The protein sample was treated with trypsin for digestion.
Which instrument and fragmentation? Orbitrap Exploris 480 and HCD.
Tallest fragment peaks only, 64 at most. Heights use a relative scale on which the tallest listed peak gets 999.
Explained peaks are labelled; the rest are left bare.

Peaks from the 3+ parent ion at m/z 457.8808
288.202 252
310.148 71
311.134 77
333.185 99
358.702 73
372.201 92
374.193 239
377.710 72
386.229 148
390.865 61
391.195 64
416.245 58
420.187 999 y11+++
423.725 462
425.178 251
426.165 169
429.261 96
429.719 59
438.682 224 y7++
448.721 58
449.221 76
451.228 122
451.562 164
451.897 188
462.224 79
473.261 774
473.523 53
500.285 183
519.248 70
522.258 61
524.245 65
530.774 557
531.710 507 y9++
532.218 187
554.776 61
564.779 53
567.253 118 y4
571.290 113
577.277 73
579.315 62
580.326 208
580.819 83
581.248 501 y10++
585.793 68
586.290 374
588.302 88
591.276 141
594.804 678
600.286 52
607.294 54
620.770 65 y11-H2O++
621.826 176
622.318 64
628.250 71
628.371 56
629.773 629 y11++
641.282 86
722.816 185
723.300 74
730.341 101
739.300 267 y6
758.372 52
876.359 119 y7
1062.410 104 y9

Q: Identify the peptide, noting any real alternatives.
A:
1) IPVGEHGDNYDR - almost certain, 99%